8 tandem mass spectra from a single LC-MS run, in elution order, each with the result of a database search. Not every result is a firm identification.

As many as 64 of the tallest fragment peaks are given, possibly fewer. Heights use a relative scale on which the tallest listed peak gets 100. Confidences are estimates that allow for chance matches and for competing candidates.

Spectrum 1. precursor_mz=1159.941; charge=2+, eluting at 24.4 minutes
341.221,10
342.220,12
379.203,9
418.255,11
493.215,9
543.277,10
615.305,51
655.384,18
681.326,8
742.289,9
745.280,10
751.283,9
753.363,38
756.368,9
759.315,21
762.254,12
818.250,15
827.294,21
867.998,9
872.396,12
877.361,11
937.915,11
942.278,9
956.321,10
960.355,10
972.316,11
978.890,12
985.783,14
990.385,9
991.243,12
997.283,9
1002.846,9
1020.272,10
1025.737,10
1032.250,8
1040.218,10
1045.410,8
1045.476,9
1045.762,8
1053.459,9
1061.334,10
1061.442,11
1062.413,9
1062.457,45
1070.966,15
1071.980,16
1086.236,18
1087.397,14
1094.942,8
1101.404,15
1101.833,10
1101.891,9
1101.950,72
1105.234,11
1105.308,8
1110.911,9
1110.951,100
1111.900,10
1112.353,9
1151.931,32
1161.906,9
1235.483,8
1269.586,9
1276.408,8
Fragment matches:
y5+ 615.305
b7+ 827.294
b8+ +E 956.321
prec-H3PO4++ 1110.951
Peptide call: TEARS[Phospho]SDEENGPPSS[Phospho]PDLDR - 20% / TEARSS[Phospho]DEENGPPSS[Phospho]PDLDR - 20% / T[Phospho]EARSSDEENGPPSS[Phospho]PDLDR - 15%

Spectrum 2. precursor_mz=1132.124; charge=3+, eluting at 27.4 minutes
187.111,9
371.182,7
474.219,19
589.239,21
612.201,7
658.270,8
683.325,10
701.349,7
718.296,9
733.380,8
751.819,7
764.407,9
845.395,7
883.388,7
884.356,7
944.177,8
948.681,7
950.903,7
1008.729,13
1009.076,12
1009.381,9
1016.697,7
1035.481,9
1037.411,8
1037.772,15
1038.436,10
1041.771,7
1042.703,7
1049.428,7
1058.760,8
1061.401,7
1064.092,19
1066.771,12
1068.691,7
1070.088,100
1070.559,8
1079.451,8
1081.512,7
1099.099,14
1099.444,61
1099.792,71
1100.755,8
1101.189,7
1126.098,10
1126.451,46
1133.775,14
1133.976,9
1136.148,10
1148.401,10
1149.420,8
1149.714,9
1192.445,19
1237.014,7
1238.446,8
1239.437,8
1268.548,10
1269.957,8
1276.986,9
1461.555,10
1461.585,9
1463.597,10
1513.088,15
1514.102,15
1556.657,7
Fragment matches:
y4+ 474.219
y5+ +D 589.239
y6+ +E 718.296
y11+ 1238.446
y19++ 1061.401
y30+++ 1070.088
y31+++ +S 1099.099
b2+ +VS 187.111
b7+ 683.325
b14++ 701.349
y21-H3PO4++ 1099.444
y28-H3PO4++ 1463.597
b11-H2O+ 1081.512
b17-NH3++ 884.356
prec-NH3+++ 1126.451
Peptide call: VSPSPSQESLSSSKS[Phospho]DTDTGVC[Carbamidomethyl]SGTDEDPDDK - 15% / VSPSPSQESLSSSKSDTDT[Phospho]GVC[Carbamidomethyl]SGTDEDPDDK - 15% / VSPSPSQESLSSSKSDTDTGVC[Carbamidomethyl]S[Phospho]GTDEDPDDK - 10% / VSPSPSQESLSSSKSDT[Phospho]DTGVC[Carbamidomethyl]SGTDEDPDDK - 10%

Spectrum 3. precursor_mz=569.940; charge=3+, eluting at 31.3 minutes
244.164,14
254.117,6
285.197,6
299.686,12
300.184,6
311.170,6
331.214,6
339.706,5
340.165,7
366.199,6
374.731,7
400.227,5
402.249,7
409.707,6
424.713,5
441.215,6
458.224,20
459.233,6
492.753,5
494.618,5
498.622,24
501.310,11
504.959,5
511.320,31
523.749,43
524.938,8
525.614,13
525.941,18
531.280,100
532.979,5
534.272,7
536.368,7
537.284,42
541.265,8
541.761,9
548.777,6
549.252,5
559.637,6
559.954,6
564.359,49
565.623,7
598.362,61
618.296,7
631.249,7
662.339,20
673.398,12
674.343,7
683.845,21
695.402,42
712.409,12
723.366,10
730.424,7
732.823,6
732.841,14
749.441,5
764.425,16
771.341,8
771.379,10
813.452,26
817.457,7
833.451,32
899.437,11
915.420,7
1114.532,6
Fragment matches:
y2+ +PK 244.164
y5+ +PGL 511.320
y6+ +S 598.362
y6++ 299.686
y7+ +P 695.402
y10++ +PSS[Phospho] 523.749
b4+ 549.252
b5+ +L 662.339
b13++ 732.841
y8-H3PO4+ 764.425
b5-H3PO4+ 564.359
b6-H3PO4++ 331.214
b7-H3PO4++ 374.731
b8-H3PO4++ 458.224
b13-H3PO4++ 683.845
prec-H3PO4+++ 537.284
Peptide call: KRPS[Phospho]LPSS[Phospho]PSPGLPK - 90% / KRPS[Phospho]LPS[Phospho]SPSPGLPK - 5%
Bonds covered: 6 of 14 | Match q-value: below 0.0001 | Protein match: Transforming growth factor beta-1-induced transcript 1 protein (TGFB1I1, O43294) | Organism: Homo sapiens

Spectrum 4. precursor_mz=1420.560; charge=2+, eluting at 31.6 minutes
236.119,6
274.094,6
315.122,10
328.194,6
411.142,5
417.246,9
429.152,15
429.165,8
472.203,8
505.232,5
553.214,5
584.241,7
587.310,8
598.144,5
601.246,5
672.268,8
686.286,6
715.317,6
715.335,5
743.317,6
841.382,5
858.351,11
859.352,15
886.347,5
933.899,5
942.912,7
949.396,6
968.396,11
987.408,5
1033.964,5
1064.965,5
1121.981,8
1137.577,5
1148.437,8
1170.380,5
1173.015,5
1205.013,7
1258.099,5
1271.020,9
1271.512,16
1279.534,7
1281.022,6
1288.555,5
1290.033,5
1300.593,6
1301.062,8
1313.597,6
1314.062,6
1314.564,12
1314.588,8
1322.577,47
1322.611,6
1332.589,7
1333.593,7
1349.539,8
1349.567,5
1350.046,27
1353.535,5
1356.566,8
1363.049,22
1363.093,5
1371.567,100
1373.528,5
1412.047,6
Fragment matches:
y3+ +LER 417.246
y4+ +S[Phospho] 584.241
y6+ +RT 841.382
y11+ 1314.588
y12++ +D 715.317
y22++ 1271.020
b4+ 429.165
b6+ +AT 601.246
b8+ +AA 743.317
b9+ +D 858.351
y5-H3PO4+ 587.310
y16-H3PO4++ 942.912
y20-H3PO4++ 1121.981
y23-H3PO4++ 1279.534
b10-H2O+ 968.396
prec-H3PO4++ 1371.567
prec-NH3++ 1412.047
y22++ isotope 1271.512
Peptide call: SPDEATAADQES[Phospho]EDDLSASRTS[Phospho]LER - 60% / SPDEATAADQESEDDLS[Phospho]ASRTS[Phospho]LER - 10% / SPDEATAADQESEDDLSAS[Phospho]RTS[Phospho]LER - 10% / SPDEATAADQES[Phospho]EDDLSASRT[Phospho]SLER - 5%
Protein match: FERM, ARHGEF and pleckstrin domain-containing protein 1 (FARP1, Q9Y4F1) | Organism: Homo sapiens

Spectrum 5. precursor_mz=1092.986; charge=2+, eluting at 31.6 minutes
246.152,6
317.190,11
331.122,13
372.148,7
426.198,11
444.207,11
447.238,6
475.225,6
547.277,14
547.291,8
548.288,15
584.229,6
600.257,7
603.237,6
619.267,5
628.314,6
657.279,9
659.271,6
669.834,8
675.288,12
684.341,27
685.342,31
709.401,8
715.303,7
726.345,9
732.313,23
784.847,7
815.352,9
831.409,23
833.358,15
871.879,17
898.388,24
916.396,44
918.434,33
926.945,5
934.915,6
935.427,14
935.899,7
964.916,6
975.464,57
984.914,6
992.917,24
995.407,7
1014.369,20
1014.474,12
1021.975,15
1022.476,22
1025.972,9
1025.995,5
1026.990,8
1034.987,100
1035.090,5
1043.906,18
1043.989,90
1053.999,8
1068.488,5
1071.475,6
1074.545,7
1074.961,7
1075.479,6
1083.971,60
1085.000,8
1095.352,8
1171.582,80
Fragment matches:
y2+ +AR 246.152
y3+ +A 317.190
y5+ +TE 547.277
y6+ +H 684.341
y7+ +F 831.409
y8+ +S 918.434
y9+ +G 975.464
y10+ +V 1074.545
y11+ +P 1171.582
y18++ 935.899
y20++ +GG 992.917
b5+ 444.207
b8+ +SSG 675.288
b9+ +G 732.313
b10+ +T 833.358
b11+ +T[Phospho] 1014.369
b5-H2O+ 426.198
b7-H2O+ 600.257
b8-H2O+ 657.279
b10-H2O+ 815.352
b11-H3PO4+ 916.396
prec-H3PO4++ 1043.989
prec-H2O++ 1083.971
internal-GGES 331.122
Peptide call: SLGGESSGGTT[Phospho]PVGSFHTEAAR - 95%
Bonds covered: 15 of 21 | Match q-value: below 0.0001 | Protein match: Rho guanine nucleotide exchange factor 11 (ARHGEF11, O15085) | Organism: Homo sapiens

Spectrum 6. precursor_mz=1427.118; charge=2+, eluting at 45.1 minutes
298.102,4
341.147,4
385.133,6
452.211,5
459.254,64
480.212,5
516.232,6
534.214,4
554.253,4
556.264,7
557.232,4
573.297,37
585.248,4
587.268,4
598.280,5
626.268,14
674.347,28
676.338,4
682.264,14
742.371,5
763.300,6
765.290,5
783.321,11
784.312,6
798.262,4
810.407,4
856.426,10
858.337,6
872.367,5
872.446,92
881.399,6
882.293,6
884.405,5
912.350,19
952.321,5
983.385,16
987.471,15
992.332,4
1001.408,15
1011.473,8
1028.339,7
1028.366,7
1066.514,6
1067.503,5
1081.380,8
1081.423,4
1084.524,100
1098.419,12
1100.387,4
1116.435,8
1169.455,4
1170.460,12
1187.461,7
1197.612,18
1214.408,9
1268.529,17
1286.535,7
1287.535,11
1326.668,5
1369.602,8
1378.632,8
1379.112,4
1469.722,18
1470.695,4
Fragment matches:
y5+ 459.254
y6+ +N 573.297
y7+ +T 674.347
y9+ +PT 872.446
y10+ +D 987.471
y11+ +P 1084.524
y12+ +L 1197.612
y15+ +SGQ 1469.722
b5+ 516.232
b7+ +S[Phospho]D 798.262
b9+ +TE 1028.339
b11+ +AD 1214.408
y6-NH3+ 556.264
y11-H2O+ 1066.514
y11-NH3+ 1067.503
b3-H2O+ 298.102
b4-H2O+ 385.133
b6-H3PO4+ 585.248
b10-H3PO4+ 1001.408
b10-H2O+ 1081.380
b11-H3PO4+ 1116.435
b12-H3PO4+ 1187.461
b13-H3PO4+ 1286.535
internal-PTTNPS 598.280
Peptide call: EEGSLS[Phospho]DTEADAVSGQLPDPTTNPSAGK - 70% / EEGSLSDT[Phospho]EADAVSGQLPDPTTNPSAGK - 15% / EEGS[Phospho]LSDTEADAVSGQLPDPTTNPSAGK - 15%
Protein match: Leucine-rich repeat-containing protein 47 (LRRC47, Q8N1G4) | Organism: Homo sapiens

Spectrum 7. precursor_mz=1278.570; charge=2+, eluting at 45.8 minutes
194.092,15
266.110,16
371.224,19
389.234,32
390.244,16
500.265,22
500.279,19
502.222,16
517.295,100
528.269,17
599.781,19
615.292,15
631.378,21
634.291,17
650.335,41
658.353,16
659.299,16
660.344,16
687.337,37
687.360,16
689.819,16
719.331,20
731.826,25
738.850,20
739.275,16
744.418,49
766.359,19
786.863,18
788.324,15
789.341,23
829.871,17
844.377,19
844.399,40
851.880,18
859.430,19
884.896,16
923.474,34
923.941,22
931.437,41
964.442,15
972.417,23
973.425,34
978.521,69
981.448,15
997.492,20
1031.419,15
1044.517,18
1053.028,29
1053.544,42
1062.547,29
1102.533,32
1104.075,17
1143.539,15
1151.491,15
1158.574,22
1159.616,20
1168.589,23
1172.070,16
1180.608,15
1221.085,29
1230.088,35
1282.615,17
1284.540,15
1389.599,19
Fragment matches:
y3+ +ELK 389.234
y4+ +Q 517.295
y6+ +NL 744.418
y8+ +YA 978.521
y3-H2O+ 371.224
y4-NH3+ 500.265
y18-H2O++ 1044.517
y19-H3PO4++ 1053.028
y20-H3PO4++ 1143.539
b12-H3PO4+ 1284.540
internal-PPNQGR 650.335
internal-PVYANL 658.353
internal-PDS[Phospho]PVY 739.275
Peptide call: ATT[Phospho]PPNQGRPDS[Phospho]PVYANLQELK - 70% / AT[Phospho]TPPNQGRPDS[Phospho]PVYANLQELK - 15%
Protein match: Rho GTPase-activating protein 12 (ARHGAP12, Q8IWW6) | Organism: Homo sapiens

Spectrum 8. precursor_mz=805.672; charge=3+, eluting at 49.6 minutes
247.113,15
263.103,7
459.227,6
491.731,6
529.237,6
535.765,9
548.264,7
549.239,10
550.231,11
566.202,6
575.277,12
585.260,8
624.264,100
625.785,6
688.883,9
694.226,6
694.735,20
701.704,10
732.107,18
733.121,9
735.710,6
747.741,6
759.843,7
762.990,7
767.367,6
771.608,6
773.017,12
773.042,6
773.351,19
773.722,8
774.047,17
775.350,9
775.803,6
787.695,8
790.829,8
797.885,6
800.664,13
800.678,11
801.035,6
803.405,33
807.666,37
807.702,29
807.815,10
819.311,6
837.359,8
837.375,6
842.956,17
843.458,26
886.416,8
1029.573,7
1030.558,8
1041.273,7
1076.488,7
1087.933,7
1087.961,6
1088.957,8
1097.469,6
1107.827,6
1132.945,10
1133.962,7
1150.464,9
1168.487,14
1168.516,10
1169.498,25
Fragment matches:
y8+ 886.416
y10+ +PS[Phospho] 1150.464
y11++ +P 624.264
y14++ +FDA 790.829
b8++ 491.731
b9+ +D 1097.469
b9++ 549.239
b10+ +A 1168.516
y11-H3PO4++ 575.277
b10-H3PO4++ 535.765
prec-H3PO4+++ 773.017
prec-H3PO4+++ isotope 773.351
Peptide call: RLSDS[Phospho]PVFDAPPS[Phospho]PPDSLSDR - 70% / RLS[Phospho]DSPVFDAPPS[Phospho]PPDSLSDR - 10%
Protein match: mRNA decay activator protein ZFP36L2 (ZFP36L2, P47974) | Organism: Homo sapiens

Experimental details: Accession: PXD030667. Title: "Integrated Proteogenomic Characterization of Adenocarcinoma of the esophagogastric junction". Sampled organism(s): Homo sapiens. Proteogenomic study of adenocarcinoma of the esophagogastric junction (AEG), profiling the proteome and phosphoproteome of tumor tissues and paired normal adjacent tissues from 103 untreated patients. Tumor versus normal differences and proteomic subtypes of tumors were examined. Digestion was done with trypsin. The spectra were recorded on autoflex.